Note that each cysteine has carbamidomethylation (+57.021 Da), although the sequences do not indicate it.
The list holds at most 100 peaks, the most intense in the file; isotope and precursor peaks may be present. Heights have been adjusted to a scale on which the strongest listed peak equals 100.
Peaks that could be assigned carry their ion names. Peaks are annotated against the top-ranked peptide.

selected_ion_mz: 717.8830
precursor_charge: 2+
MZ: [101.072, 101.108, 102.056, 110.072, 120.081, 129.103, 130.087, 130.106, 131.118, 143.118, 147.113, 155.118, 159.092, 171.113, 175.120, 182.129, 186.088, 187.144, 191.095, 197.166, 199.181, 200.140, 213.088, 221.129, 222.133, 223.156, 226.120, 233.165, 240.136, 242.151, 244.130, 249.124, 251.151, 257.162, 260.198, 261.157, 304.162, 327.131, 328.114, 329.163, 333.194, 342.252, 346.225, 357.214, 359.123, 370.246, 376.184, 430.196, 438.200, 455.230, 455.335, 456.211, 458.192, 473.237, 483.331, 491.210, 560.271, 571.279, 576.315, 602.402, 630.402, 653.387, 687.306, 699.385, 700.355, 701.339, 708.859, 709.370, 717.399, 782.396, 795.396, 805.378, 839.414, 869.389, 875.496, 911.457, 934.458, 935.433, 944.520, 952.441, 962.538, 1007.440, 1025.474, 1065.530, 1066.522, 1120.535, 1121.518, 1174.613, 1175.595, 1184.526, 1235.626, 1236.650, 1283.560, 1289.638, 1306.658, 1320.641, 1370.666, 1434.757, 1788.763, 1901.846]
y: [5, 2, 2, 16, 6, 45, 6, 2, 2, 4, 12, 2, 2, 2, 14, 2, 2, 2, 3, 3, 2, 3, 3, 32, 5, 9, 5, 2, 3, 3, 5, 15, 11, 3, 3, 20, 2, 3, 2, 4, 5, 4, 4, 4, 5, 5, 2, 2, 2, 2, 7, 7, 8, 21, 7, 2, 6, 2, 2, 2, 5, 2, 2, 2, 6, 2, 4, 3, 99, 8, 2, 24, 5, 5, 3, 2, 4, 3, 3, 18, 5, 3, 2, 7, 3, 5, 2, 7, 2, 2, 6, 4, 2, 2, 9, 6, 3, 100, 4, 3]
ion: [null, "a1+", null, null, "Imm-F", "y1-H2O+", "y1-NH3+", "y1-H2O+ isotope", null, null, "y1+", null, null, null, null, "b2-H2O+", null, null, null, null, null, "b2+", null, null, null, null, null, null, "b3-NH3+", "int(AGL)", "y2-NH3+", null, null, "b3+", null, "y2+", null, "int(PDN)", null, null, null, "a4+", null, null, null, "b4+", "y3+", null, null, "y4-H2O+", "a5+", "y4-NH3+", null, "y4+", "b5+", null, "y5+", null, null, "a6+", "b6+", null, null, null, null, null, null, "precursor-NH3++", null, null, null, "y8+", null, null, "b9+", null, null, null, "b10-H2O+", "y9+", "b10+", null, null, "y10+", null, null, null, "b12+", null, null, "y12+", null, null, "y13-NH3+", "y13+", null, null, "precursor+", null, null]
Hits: {"KAGLLFSGTSPDNK": 0.99}
Mods: none | Elemental formula: C63H103N17O21 | Precursor mass error: +0.0 ppm | Cleavages seen: 11 of 13 | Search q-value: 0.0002 | Species: Streptomyces rimosus | Order not shown by the fragments: S7-T9

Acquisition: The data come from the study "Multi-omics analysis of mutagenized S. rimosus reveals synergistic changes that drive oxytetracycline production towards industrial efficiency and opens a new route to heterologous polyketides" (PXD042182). The biological material was derived from Streptomyces rimosus subsp. rimosus. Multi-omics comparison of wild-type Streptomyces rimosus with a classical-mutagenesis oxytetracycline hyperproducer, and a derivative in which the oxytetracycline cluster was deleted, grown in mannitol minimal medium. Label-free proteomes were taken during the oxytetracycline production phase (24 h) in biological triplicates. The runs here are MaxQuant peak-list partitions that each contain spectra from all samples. Sample details: material: cells. Digestion protease: trypsin. Note that the instrument was Q Exactive HF. Fragments with a clear isotope pattern were recalculated as singly charged ions.